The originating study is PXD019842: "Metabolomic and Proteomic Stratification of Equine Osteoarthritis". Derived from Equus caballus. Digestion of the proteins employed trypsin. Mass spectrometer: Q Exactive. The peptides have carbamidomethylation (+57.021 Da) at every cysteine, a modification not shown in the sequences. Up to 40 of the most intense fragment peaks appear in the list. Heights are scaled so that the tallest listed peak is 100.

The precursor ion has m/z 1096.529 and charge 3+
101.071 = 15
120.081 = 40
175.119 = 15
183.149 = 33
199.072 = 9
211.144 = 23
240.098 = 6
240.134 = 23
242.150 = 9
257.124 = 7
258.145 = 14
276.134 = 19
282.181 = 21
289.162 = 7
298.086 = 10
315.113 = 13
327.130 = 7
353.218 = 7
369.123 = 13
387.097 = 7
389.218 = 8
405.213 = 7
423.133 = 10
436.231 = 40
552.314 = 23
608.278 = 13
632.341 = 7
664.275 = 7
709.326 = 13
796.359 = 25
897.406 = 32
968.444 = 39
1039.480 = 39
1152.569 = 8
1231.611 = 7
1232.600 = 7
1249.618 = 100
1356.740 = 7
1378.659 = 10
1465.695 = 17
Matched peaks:
- y12, 1249.618
- imm F, 120.081
- y3, 436.231
- y9, 968.444
- y10, 1039.480
- internal-PL-CO, 183.149
- y8, 897.406
- y7, 796.359
- b3-H2O, 240.134
- internal-PL, 211.144
- internal-PLA, 282.181
- y4++, 276.134
- y14, 1465.695
- y1, 175.119
- imm Q, 101.071
- b3, 258.145
- y5, 608.278
- y6, 709.326
- internal-DCF, 423.133
- y13, 1378.659
- internal-LQ, 242.150
- y11, 1152.569
- internal-LFQ, 389.218
- y12-NH3, 1232.600
- y12-H2O, 1231.611
- b4, 405.213
- y2, 289.162
- b6, 632.341
- internal-QQ, 257.124
- internal-PLAA, 353.218
Leading candidate: GSLFQVASLQDCFLQQSEPLAATSTGDFNR (almost certain, 99%)
Mods: only the fixed ones
Molecular formula: C142H219N39O49S
Monoisotopic mass: 3286.5565 Da
Share of listed intensity explained: 86%
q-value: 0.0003